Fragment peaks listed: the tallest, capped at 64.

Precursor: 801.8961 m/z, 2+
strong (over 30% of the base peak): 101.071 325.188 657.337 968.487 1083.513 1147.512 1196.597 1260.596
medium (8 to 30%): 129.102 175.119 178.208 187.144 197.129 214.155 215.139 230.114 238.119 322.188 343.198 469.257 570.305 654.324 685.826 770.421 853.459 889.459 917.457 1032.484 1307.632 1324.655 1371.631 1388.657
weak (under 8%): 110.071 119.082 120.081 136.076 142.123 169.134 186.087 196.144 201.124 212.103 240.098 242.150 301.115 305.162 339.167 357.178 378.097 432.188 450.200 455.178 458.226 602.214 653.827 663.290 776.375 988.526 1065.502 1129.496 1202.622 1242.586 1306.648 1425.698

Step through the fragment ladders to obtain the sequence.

Since the precursor at m/z 801.8961 has charge 2+, its neutral mass is 1601.778 Da.

The y ladder begins at 19.018 (water plus a proton) and is read from the C-terminus:
y1 175.119: +156.101 = R
y2 322.188: +147.069 = F
y3 469.257: +147.069 = F
y4 570.305: +101.048 = T
y5 657.337: +87.032 = S
y6 770.421: +113.084 = L/I
y7 917.457: +147.036 = M(+15.99)
y8 1032.484: +115.027 = D
y9 1147.512: +115.028 = D
y10 1260.596: +113.084 = L/I
y11 1388.657: +128.061 = Q
Between the last y ion and the whole peptide (MH+): 214.13 = a gap, perhaps L/I + T

b ladder (N-terminus first), start = proton (1.007):
b2 215.139: +214.132 = a gap, perhaps L/I + T
b3 343.198: +128.059 = Q

The steps fix <214.132>QLDDM(ox)LSTFFR, where a mass stands for residues that they leave open. L is written for L/I.

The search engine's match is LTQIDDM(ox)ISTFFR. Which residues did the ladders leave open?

LT accounts for the 214.132 gap (calc. 214.132).
The peptide's calculated mass is 1601.776 Da.

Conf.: very high, 99%
Assigned peaks: 101.071 Q immonium, 120.081 F immonium, 175.119 y1+, 187.144 a2+, 197.129 b2-H2O+, 201.124 int(IS), 212.103 int(TQ-H2O), 214.155 int(QI-CO), 215.139 b2+, 230.114 int(TQ), 242.150 int(QI), 305.162 y2-NH3+, 322.188 y2+, 325.188 b3-H2O+, 343.198 b3+, 357.178 int(QID), 378.097 int(DDM(ox)), 458.226 int(TQID), 469.257 y3+, 570.305 y4+, 657.337 y5+, 685.826 y11-H2O++, 770.421 y6+, 853.459 y7-CH4SO+, 917.457 y7+, 968.487 y8-CH4SO+, 1032.484 y8+, 1083.513 y9-CH4SO+, 1129.496 y9-H2O+, 1147.512 y9+, 1196.597 y10-CH4SO+, 1242.586 y10-H2O+, 1260.596 y10+, 1324.655 y11-CH4SO+, 1371.631 y11-NH3+, 1388.657 y11+, 1425.698 y12-CH4SO+